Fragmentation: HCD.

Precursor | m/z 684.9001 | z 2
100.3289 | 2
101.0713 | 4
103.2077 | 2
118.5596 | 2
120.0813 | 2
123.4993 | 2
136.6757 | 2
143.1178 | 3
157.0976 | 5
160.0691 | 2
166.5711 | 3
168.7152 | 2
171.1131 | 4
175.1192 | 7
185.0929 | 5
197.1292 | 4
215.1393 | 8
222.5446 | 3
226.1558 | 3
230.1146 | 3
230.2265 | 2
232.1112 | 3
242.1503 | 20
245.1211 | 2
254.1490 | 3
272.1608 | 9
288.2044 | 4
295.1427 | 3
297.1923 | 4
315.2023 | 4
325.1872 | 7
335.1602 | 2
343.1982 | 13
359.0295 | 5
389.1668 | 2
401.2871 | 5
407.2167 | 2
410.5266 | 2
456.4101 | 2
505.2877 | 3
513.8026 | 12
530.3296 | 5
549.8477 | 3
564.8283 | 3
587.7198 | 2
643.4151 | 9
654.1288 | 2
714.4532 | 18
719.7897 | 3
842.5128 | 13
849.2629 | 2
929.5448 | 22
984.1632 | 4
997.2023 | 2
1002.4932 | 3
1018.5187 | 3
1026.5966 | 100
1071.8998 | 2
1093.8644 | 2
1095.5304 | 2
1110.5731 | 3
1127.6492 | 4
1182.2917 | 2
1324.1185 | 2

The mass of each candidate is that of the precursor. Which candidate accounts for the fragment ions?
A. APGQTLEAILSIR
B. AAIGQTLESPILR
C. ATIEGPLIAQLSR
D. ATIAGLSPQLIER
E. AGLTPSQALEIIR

Answer: E

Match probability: 99%
Fragment assignments:
mz,ion
101.0713,a_2
143.1178,internal GL-CO
157.0976,internal PS-CO
171.1131,internal GL
175.1192,y_1
185.0929,internal PS
197.1292,internal LT-H2O
215.1393,internal LT
242.1503,b_3
254.1490,internal GLT-H2O
272.1608,internal GLT
288.2044,y_2
315.2023,a_4
325.1872,b_4-H2O
343.1982,b_4
401.2871,y_3
505.2877,y_9-NH3(2+)
513.8026,y_9(2+)
530.3296,y_4
643.4151,y_5
714.4532,y_6
842.5128,y_7
929.5448,y_8
1026.5966,y_9
1127.6492,y_10